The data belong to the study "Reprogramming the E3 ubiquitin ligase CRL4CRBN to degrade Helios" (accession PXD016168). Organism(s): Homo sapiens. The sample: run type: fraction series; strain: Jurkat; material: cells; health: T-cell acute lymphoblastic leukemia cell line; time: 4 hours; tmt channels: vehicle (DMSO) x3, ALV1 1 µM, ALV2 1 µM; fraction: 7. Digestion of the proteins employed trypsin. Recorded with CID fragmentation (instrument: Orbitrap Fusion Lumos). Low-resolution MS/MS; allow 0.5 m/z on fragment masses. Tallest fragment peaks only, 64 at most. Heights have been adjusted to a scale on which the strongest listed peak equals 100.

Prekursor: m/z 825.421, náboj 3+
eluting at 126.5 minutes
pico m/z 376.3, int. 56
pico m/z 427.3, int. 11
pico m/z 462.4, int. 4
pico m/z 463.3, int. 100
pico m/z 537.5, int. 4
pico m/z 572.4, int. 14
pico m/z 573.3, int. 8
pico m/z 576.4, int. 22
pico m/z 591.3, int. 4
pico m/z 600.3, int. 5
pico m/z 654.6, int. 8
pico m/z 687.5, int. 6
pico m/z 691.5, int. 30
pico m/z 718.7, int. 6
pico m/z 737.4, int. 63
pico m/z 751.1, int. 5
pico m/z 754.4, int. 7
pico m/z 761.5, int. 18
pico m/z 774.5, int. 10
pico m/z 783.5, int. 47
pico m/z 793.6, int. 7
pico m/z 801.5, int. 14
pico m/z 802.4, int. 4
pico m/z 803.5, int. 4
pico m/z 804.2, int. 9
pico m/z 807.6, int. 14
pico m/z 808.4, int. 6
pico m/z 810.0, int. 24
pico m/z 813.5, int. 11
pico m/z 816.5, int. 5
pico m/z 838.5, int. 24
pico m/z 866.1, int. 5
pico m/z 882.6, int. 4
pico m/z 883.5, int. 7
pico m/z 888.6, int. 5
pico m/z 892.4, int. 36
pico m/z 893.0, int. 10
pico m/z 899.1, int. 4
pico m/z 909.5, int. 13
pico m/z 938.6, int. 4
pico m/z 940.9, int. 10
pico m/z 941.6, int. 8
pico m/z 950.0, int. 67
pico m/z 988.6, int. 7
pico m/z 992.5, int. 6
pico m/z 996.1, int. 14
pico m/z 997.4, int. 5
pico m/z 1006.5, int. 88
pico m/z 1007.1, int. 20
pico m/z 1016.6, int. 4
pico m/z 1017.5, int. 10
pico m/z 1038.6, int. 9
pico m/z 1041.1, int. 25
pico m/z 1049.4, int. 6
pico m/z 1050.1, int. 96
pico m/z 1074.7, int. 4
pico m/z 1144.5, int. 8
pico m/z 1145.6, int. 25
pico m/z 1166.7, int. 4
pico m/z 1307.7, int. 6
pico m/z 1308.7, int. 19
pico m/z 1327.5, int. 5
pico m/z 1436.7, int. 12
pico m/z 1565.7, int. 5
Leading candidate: [TMT6plex]-QTIDNSQ[Deamidated]GAYQEAFDISK[TMT6plex] - tentative; or [TMT6plex]-QTIDN[Deamidated]SQGAYQEAFDISK[TMT6plex] - tentative
These differ only in where the modification sits.
Protein: 14-3-3 protein theta (YWHAQ, P27348)
Residues: 140-157
Taxon: Homo sapiens
Neutral mass: 2473.241 Da
Peaks accounted for under the best match: 376.3 [y1]; 463.3 [y2]; 576.4 [y3]; 691.5 [y4]; 838.5 [y5]; 909.5 [y6]; 1038.6 [y7]; 1166.7 [y8]; 572.4 [b3]; 687.5 [b4]; 801.5 [b5]; 888.6 [b6]; 1017.5 [b7]; 1074.7 [b8]; 1145.6 [b9]; 1308.7 [b10]; 1436.7 [b11]; 1565.7 [b12]; 892.4 [b14++]; 950.0 [b15++]; 1006.5 [b16++]; 1050.1 [b17++]; 774.5 [b12-H2O++]; 810.0 [b13-H2O++]; 883.5 [b14-H2O++]; 940.9 [b15-H2O++]; 1041.1 [b17-H2O++]; 783.5 [b12++ or b5-H2O]; 802.4 [b5 M+1]